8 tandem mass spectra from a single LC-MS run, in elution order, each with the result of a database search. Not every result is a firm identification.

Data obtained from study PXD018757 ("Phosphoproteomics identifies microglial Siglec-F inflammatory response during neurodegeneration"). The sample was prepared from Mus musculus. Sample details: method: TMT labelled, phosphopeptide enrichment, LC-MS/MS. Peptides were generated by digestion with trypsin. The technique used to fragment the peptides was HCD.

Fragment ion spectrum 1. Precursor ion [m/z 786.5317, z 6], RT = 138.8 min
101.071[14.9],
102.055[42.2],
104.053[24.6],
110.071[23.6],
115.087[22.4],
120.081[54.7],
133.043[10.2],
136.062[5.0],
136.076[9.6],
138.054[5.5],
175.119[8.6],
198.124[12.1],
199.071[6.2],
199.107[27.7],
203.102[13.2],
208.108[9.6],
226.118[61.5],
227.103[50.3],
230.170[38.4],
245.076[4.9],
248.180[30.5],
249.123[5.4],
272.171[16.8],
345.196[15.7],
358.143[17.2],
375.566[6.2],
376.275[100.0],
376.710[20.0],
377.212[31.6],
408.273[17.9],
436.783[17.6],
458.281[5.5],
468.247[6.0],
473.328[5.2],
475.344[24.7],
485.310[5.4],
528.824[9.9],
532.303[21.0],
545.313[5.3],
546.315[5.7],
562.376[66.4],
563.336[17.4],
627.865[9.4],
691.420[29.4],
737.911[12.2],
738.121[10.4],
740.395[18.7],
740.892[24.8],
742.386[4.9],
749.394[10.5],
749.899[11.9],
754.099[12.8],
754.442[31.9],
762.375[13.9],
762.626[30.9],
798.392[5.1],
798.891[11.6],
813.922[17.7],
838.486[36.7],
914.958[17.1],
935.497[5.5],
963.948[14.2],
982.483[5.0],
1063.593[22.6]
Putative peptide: [+229.1629]-DLK[+229.1629]GPSS[+79.9663]QEDESGGLEDS[+79.9663]PDRGAC[+57.0215]STPEMPQFESVK[+229.1629]
Match probability: 35%
Other candidates: [+229.1629]-DLK[+229.1629]GPSS[+79.9663]QEDESGGLEDSPDRGAC[+57.0215]ST[+79.9663]PEMPQFESVK[+229.1629] [25%]; [+229.1629]-DLK[+229.1629]GPSS[+79.9663]QEDESGGLEDSPDRGAC[+57.0215]S[+79.9663]TPEMPQFESVK[+229.1629] [10%]; [+229.1629]-DLK[+229.1629]GPSS[+79.9663]QEDES[+79.9663]GGLEDSPDRGAC[+57.0215]STPEMPQFESVK[+229.1629] [5%]; other [25%]
These differ only in where the modification sits.
Neutral mass: 4713.147 Da
Explained peaks for the leading candidate:
m/z 376.275: y1+
m/z 562.376: y3+
m/z 226.118: int PQ
m/z 120.081: imm F
m/z 227.103: int PE
m/z 102.055: imm E
m/z 230.170: whole tag
m/z 838.486: y5+
m/z 691.420: y4+
m/z 199.107: int TP
m/z 475.344: y2+
m/z 104.053: imm M
m/z 1063.593: y7+
m/z 532.303: y7++
m/z 408.273: b3++
m/z 813.922: b11-H3PO4++
m/z 436.783: b4++
m/z 563.336: b7-H3PO4++
m/z 358.143: int PEM
m/z 345.196: b1+
m/z 101.071: imm Q
m/z 198.124: int PQ-CO
m/z 749.899: b10-H3PO4++ isotope
m/z 749.394: b10-H3PO4++
m/z 133.043: imm C(cam)
m/z 528.824: b6++
m/z 458.281: b2+
m/z 485.310: b5++
m/z 798.392: b10++
m/z 245.076: int ED

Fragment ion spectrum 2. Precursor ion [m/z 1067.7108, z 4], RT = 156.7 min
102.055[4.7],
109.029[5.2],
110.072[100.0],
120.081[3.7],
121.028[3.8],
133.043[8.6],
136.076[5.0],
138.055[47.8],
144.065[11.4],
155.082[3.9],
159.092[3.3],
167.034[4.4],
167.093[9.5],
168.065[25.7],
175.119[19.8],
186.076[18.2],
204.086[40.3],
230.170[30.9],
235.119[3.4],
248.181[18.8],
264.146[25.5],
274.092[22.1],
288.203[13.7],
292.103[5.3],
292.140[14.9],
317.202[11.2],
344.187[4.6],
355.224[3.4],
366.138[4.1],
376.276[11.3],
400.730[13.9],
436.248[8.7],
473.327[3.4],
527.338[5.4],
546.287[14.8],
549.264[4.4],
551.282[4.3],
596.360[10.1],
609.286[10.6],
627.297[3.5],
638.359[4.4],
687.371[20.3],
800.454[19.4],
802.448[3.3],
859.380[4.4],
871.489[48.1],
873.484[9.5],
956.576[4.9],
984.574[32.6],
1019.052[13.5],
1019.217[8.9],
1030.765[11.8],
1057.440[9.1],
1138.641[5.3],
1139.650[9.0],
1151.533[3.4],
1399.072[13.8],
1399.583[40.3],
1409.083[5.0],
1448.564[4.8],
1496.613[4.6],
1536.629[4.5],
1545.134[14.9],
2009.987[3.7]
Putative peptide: [+229.1629]-SPLC[+57.0215]LALPGHPGALEGRPEEDEDTEDS[+79.9663]EES[+79.9663]DEELR
Match probability: 60%
Other candidates: [+229.1629]-SPLC[+57.0215]LALPGHPGALEGRPEEDEDT[+79.9663]EDSEES[+79.9663]DEELR [25%]; [+229.1629]-SPLC[+57.0215]LALPGHPGALEGRPEEDEDT[+79.9663]EDS[+79.9663]EESDEELR [5%]
These differ only in where the modification sits.
Species: Mus musculus
Neutral mass: 4266.814 Da
Explained peaks for the leading candidate:
m/z 110.072: imm H
m/z 871.489: b6+
m/z 984.574: b7+
m/z 230.170: whole tag
m/z 687.371: b4+
m/z 175.119: y1+
m/z 800.454: b5+
m/z 292.140: int PGH
m/z 546.287: y4+
m/z 288.203: y2+
m/z 317.202: b1+
m/z 133.043: imm C(cam)
m/z 527.338: b3+
m/z 1138.641: b9+
m/z 956.576: a7+
m/z 102.055: imm E
m/z 859.380: y7-H3PO4+
m/z 638.359: b10++

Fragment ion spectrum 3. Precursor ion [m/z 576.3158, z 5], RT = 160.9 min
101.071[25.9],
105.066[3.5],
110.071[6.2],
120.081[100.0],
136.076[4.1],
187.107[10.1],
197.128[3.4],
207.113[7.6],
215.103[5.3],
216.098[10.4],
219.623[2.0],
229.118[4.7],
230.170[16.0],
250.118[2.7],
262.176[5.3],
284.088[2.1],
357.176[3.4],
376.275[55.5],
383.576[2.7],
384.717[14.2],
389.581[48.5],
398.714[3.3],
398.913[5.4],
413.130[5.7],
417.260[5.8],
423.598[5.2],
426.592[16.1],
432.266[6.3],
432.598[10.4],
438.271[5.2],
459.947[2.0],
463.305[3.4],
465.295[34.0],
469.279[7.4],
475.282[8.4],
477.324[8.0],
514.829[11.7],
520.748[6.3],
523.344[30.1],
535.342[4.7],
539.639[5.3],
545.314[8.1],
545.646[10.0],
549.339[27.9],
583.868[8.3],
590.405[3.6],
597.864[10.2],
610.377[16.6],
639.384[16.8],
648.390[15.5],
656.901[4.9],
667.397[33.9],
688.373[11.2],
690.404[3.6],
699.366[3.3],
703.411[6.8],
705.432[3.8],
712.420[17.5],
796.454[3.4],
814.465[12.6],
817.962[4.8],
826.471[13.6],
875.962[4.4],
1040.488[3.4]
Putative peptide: [+229.1629]-K[+229.1629]LGGDVS[+79.9663]PTQIDVSQFGSFK[+229.1629]
Match probability: 99%
Molecular formula: C118[13C]12H209N27[15N]3O40P
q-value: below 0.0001
Species: Mus musculus
Neutral mass: 2876.543 Da
Explained peaks:
m/z 120.081: imm F
m/z 376.275: y1+
m/z 465.295: b5++
m/z 667.397: y4+
m/z 523.344: y2+
m/z 549.339: b7-H3PO4++
m/z 101.071: imm Q
m/z 712.420: b10-H3PO4++
m/z 610.377: y3+
m/z 230.170: whole tag
m/z 648.390: b9-H3PO4++
m/z 826.471: b12-H3PO4++
m/z 814.465: y5+
m/z 514.829: b6++
m/z 688.373: b9-H2O++
m/z 216.098: int SQ
m/z 597.864: b8-H3PO4++
m/z 187.107: int VS
m/z 215.103: int DV
m/z 262.176: y2++
m/z 229.118: int ID
m/z 796.454: y5-H2O+
m/z 357.176: int QID

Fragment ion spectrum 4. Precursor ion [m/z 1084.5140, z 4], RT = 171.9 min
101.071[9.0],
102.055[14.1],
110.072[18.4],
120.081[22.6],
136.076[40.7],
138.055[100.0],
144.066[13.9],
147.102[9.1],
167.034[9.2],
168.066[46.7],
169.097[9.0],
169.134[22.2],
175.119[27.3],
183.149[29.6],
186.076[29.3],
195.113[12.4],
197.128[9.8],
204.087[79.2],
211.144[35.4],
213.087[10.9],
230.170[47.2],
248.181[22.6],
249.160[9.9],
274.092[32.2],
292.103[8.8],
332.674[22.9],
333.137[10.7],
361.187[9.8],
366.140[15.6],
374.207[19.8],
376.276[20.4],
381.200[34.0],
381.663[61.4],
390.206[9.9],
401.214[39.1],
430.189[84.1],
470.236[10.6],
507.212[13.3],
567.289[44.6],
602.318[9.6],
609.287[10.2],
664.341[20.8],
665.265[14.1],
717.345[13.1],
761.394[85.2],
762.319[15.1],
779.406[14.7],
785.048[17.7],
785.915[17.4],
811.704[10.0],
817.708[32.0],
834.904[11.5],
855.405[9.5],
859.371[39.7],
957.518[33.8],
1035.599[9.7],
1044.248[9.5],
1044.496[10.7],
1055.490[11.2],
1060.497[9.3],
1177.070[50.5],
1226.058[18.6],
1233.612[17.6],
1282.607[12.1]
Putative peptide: [+229.1629]-RES[+79.9663]K[+229.1629]EQQEDSSATSFSDLPLYLDDPVPPPS[+79.9663]PER
Match probability: 85%
Other candidates: other [15%]
Molecular formula: C176[13C]8H288N44[15N]2O70P2
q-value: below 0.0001
Species: Mus musculus
Neutral mass: 4334.027 Da
Explained peaks:
m/z 761.394: y7-H3PO4+
m/z 430.189: y7++
m/z 381.663: y6++
m/z 1177.070: b17-H3PO4++
m/z 230.170: whole tag
m/z 567.289: y5-H3PO4+
m/z 136.076: imm Y
m/z 859.371: y7+
m/z 401.214: y3+
m/z 211.144: int LP
m/z 381.200: y7-H3PO4++
m/z 957.518: y9-H3PO4+
m/z 817.708: b17+++
m/z 183.149: int LP-CO
m/z 175.119: y1+
m/z 332.674: y6-H3PO4++
m/z 120.081: imm F
m/z 169.134: int PV-CO
m/z 664.341: y6-H3PO4+
m/z 374.207: int PLY
m/z 1226.058: b17++
m/z 1233.612: b18-H3PO4++
m/z 785.915: b9-H3PO4++
m/z 762.319: y6+
m/z 665.265: y5+
m/z 102.055: imm E
m/z 507.212: int YLDD
m/z 717.345: int PLYLDD
m/z 195.113: int PP
m/z 1282.607: b18++
m/z 834.904: b9++
m/z 1055.490: y9+
m/z 213.087: int DP
m/z 333.137: y5++
m/z 470.236: y4-H3PO4+
m/z 390.206: b5+++
m/z 197.128: int PV
m/z 602.318: int PLYLD
m/z 855.405: b18+++
m/z 101.071: imm Q

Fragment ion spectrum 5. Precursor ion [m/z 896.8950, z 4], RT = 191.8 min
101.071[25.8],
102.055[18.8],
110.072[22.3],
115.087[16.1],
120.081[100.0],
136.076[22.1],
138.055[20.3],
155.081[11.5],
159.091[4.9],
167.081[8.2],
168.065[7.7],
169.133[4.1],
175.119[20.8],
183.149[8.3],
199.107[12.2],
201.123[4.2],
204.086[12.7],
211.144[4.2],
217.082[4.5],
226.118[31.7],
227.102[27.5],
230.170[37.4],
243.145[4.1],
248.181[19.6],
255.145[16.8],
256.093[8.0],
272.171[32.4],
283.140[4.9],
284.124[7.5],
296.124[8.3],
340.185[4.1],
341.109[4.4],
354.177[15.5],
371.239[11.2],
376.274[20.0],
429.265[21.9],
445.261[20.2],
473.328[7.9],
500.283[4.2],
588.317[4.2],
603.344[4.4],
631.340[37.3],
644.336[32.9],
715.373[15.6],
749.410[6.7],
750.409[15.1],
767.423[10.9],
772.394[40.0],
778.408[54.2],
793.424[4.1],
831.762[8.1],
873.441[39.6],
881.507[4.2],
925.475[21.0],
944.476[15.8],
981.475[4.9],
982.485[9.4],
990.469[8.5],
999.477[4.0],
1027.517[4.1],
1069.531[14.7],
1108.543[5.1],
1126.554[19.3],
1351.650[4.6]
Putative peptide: [+229.1629]-SGAWFFGSGPQQPSQDGTLS[+79.9663]DT[+79.9663]ATGAGSEVPR
Match probability: 45%
Other candidates: [+229.1629]-SGAWFFGSGPQQPS[+79.9663]QDGTLSDT[+79.9663]ATGAGSEVPR [20%]; [+229.1629]-SGAWFFGSGPQQPSQDGT[+79.9663]LSDT[+79.9663]ATGAGSEVPR [20%]; other [15%]
These differ only in where the modification sits.
Species: Mus musculus
Neutral mass: 3583.551 Da
Explained peaks for the leading candidate:
m/z 120.081: imm F
m/z 778.408: b5+
m/z 772.394: y8+
m/z 873.441: y9+
m/z 230.170: whole tag
m/z 631.340: b4+
m/z 644.336: y6+
m/z 272.171: y2+
m/z 226.118: int PQ
m/z 101.071: imm Q
m/z 925.475: b6+
m/z 175.119: y1+
m/z 445.261: b3+
m/z 1126.554: b9+
m/z 102.055: imm E
m/z 255.145: y2-NH3+
m/z 944.476: y10+
m/z 715.373: y7+
m/z 354.177: int PQQ
m/z 750.409: a5+
m/z 1069.531: b8+
m/z 155.081: int GP
m/z 371.239: y3+
m/z 1108.543: b9-H2O+
m/z 283.140: int GPQ
m/z 159.091: imm W
m/z 217.082: int SE
m/z 603.344: a4+
m/z 500.283: y4+
m/z 1027.517: y11-H3PO4+

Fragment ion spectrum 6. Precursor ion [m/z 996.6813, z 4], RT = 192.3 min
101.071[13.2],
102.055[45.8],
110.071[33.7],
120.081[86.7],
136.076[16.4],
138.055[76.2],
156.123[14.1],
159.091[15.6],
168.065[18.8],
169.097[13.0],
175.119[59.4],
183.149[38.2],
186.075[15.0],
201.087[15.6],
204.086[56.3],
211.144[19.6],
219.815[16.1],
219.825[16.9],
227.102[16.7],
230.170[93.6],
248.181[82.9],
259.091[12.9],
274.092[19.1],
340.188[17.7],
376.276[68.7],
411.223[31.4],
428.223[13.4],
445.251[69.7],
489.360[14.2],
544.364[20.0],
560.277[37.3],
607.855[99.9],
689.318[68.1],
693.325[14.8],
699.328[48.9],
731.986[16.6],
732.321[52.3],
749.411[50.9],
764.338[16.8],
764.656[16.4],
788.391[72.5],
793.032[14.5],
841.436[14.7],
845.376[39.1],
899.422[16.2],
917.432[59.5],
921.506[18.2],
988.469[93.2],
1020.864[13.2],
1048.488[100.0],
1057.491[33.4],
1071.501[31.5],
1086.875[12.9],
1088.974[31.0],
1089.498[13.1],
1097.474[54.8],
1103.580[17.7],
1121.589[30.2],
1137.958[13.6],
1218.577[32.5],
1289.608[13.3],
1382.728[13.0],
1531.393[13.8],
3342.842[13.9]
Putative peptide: [+229.1629]-QQFHSK[+229.1629]PADS[+79.9663]DS[+79.9663]DDDPLEAFM[+15.9949]AEVEDQAAR
Match probability: 90%
Molecular formula: C156[13C]8H251N41[15N]2O66P2S
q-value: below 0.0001
Species: Mus musculus
Neutral mass: 3982.696 Da
Explained peaks:
m/z 607.855: b6++
m/z 230.170: whole tag
m/z 988.469: y9+
m/z 120.081: imm F
m/z 788.391: y7+
m/z 445.251: y4+
m/z 689.318: y6+
m/z 917.432: y8+
m/z 175.119: y1+
m/z 1097.474: b15-H3PO4++
m/z 749.411: b9++
m/z 102.055: imm E
m/z 183.149: int PL-CO
m/z 560.277: y5+
m/z 110.071: imm H
m/z 1218.577: y11-CH4SO+
m/z 1071.501: y10-CH4SO+
m/z 411.223: int PLEA
m/z 211.144: int PL
m/z 340.188: int PLE
m/z 764.656: b15+++
m/z 899.422: y8-H2O+
m/z 201.087: int EA
m/z 841.436: b11-H3PO4++
m/z 1137.958: b15-NH3++
m/z 428.223: y4-NH3+
m/z 1289.608: y12-CH4SO+
m/z 101.071: imm Q
m/z 169.097: int PA

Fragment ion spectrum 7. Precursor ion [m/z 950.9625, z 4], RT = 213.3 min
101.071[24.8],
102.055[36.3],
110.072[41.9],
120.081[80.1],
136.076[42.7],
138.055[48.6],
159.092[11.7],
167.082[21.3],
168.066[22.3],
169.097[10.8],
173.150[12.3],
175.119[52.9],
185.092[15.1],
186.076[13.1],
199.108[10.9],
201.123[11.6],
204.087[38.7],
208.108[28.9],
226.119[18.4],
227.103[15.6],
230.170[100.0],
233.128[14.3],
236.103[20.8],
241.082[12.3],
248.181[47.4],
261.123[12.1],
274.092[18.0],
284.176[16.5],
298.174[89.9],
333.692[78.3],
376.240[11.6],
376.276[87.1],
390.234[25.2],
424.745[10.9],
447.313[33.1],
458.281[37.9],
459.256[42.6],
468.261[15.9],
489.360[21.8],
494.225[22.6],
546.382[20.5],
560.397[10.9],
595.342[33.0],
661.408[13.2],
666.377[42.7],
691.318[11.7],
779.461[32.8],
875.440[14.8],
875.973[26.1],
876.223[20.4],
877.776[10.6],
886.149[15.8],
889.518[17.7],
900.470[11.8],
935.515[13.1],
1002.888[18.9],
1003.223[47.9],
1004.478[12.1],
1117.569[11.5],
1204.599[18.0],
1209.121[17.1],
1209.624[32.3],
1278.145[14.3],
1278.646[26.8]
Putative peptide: [+229.1629]-LDHALS[+79.9663]SPSS[+79.9663]PC[+57.0215]EEIK[+229.1629]NLSLEAIQLC[+57.0215]DR
Match probability: 40%
Other candidates: [+229.1629]-LDHALSS[+79.9663]PSS[+79.9663]PC[+57.0215]EEIK[+229.1629]NLSLEAIQLC[+57.0215]DR [30%]; [+229.1629]-LDHALS[+79.9663]SPS[+79.9663]SPC[+57.0215]EEIK[+229.1629]NLSLEAIQLC[+57.0215]DR [10%]; [+229.1629]-LDHALSS[+79.9663]PS[+79.9663]SPC[+57.0215]EEIK[+229.1629]NLSLEAIQLC[+57.0215]DR [5%]
These differ only in where the modification sits.
Species: Mus musculus
Neutral mass: 3799.821 Da
Explained peaks for the leading candidate:
m/z 230.170: whole tag
m/z 298.174: b3++
m/z 333.692: b4++
m/z 175.119: y1+
m/z 666.377: b4+
m/z 110.072: imm H
m/z 458.281: b2+
m/z 102.055: imm E
m/z 595.342: b3+
m/z 779.461: b5+
m/z 1209.624: y18++ isotope
m/z 390.234: b5++
m/z 101.071: imm Q
m/z 1204.599: y10+
m/z 1209.121: y18++
m/z 468.261: b7-H3PO4++
m/z 875.440: y7+
m/z 935.515: b7-H3PO4+
m/z 1004.478: y8+
m/z 691.318: y5+
m/z 1117.569: y9+
m/z 424.745: b6-H3PO4++

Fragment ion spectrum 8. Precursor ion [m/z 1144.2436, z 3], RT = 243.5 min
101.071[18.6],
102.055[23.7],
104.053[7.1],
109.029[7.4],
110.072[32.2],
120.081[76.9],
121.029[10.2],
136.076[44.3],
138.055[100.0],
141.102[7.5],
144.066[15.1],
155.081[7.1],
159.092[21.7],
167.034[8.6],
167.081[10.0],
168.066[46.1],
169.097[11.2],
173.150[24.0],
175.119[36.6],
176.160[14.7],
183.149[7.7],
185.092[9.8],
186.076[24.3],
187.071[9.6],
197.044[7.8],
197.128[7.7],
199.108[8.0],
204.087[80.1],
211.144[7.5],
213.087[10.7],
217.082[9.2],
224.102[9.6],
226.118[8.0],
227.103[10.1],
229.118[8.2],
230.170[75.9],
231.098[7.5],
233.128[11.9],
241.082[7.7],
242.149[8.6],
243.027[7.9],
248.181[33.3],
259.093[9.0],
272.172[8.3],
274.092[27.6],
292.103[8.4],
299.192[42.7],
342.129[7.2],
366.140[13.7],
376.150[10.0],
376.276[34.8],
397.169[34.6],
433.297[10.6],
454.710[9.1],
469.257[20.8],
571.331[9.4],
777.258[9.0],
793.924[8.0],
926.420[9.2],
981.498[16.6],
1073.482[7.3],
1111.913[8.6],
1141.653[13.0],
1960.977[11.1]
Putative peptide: [+229.1629]-S[+79.9663]PPYTAFLGNLPYDVTEDSIK[+229.1629]DFFR
Match probability: 90%
Molecular formula: C151[13C]8H235N32[15N]2O48P
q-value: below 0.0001
Species: Mus musculus
Neutral mass: 3429.709 Da
Explained peaks:
m/z 120.081: imm F
m/z 230.170: whole tag
m/z 136.076: imm Y
m/z 175.119: y1+
m/z 397.169: b1+
m/z 102.055: imm E
m/z 469.257: y3+
m/z 1141.653: y7+
m/z 1960.977: y14+
m/z 376.150: int PYD
m/z 571.331: y7++
m/z 926.420: b6+
m/z 1073.482: b7+